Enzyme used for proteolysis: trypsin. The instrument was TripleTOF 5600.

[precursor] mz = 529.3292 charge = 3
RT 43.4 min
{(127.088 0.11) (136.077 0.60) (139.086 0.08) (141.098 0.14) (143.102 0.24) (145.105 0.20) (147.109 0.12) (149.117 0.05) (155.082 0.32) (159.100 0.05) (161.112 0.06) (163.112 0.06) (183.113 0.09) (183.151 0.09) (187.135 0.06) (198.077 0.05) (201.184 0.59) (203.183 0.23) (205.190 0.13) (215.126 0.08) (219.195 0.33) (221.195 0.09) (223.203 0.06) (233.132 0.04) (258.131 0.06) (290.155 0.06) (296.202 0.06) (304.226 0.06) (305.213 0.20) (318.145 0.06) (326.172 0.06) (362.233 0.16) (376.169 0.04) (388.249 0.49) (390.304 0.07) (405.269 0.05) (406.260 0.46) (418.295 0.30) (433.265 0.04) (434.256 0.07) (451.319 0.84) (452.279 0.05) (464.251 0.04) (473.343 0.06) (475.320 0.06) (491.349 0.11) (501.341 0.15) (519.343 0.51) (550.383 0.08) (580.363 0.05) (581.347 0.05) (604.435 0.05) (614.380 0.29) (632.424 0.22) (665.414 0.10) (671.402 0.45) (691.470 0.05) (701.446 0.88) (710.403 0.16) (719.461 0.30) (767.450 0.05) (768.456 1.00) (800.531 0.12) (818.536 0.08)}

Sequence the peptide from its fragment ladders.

Precursor m/z = 529.3292, charge = 3+, neutral mass = 1584.966 Da.

The y ladder begins at 19.018 (water plus a proton) and is read from the C-terminus:
y1 451.319: +432.301 = K(+304.21)
y2 614.380: +163.061 = Y
y3 671.402: +57.022 = G
y4 768.456: +97.054 = P
Last y ion to whole peptide (MH+): 817.52 = a gap, left open

Series: b; read from: N-terminus; start: a proton (1.007):
b1 406.260: +405.253 = T with the terminal +304.21
b2 519.343: +113.083 = L/I
b3 632.424: +113.081 = L/I
b4 719.461: +87.037 = S
b5 818.536: +99.075 = V

The peptide (+304.21)-TLLSVPGYK(+304.21) is the match, with a theoretical mass of 1584.970 Da. Note that the steps do not separate L from I.

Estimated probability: 99%
Fragment matches: 451.319 (y1+); 614.380 (y2+); 671.402 (y3+); 768.456 (y4+); 406.260 (b1+); 519.343 (b2+); 632.424 (b3+); 719.461 (b4+); 818.536 (b5+); 501.341 (b2-H2O+); 701.446 (b4-H2O+); 491.349 (a2+); 604.435 (a3+); 691.470 (a4+); 127.088 (int(PG-CO)); 155.082 (int(PG)); 318.145 (int(PGY)); 136.077 (Y immonium); 305.213 (whole tag)